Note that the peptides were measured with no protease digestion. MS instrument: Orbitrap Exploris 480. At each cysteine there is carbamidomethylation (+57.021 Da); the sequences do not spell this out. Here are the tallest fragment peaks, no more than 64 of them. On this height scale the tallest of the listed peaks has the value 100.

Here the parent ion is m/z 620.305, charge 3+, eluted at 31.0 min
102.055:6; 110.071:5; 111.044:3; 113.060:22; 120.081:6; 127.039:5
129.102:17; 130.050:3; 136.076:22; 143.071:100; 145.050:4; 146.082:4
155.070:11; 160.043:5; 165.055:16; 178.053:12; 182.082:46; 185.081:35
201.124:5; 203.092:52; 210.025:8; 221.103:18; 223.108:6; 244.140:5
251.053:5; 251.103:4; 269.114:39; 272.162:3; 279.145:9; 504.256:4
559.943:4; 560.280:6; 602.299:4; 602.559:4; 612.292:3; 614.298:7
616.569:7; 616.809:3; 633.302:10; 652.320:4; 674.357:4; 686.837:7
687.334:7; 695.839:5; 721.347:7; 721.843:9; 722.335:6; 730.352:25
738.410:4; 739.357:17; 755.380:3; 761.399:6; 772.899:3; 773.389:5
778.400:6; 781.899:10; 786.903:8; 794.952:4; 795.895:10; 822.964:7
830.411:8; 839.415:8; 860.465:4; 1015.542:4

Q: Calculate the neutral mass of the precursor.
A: In daltons, 1857.893, from (m/z − 1.00728) × 3.

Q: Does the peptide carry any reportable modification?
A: No, nothing to report.

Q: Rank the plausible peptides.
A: RSPYEKVSAGNGGSSLSY
Confidence: 99%

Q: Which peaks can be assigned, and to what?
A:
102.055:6 [immonium E]; 110.071:5 [?]; 111.044:3 [?]; 113.060:22 [?]; 120.081:6 [?]; 127.039:5 [?]
129.102:17 [?]; 130.050:3 [?]; 136.076:22 [immonium Y]; 143.071:100 [?]; 145.050:4 [?]; 146.082:4 [?]
155.070:11 [?]; 160.043:5 [?]; 165.055:16 [?]; 178.053:12 [?]; 182.082:46 [y1]; 185.081:35 [?]
201.124:5 [?]; 203.092:52 [?]; 210.025:8 [?]; 221.103:18 [?]; 223.108:6 [?]; 244.140:5 [b2]
251.053:5 [?]; 251.103:4 [y2-H2O]; 269.114:39 [y2]; 272.162:3 [?]; 279.145:9 [?]; 504.256:4 [b4]
559.943:4 [?]; 560.280:6 [?]; 602.299:4 [?]; 602.559:4 [?]; 612.292:3 [?]; 614.298:7 [precursor-H2O+++]
616.569:7 [?]; 616.809:3 [?]; 633.302:10 [b5]; 652.320:4 [b13++]; 674.357:4 [?]; 686.837:7 [b14-H2O++]
687.334:7 [b14-NH3++]; 695.839:5 [b14++]; 721.347:7 [?]; 721.843:9 [?]; 722.335:6 [?]; 730.352:25 [b15-H2O++]
738.410:4 [?]; 739.357:17 [b15++]; 755.380:3 [?]; 761.399:6 [b6]; 772.899:3 [?]; 773.389:5 [?]
778.400:6 [?]; 781.899:10 [?]; 786.903:8 [b16-H2O++]; 794.952:4 [?]; 795.895:10 [b16++]; 822.964:7 [?]
830.411:8 [b17-H2O++]; 839.415:8 [b17++]; 860.465:4 [b7]; 1015.542:4 [?]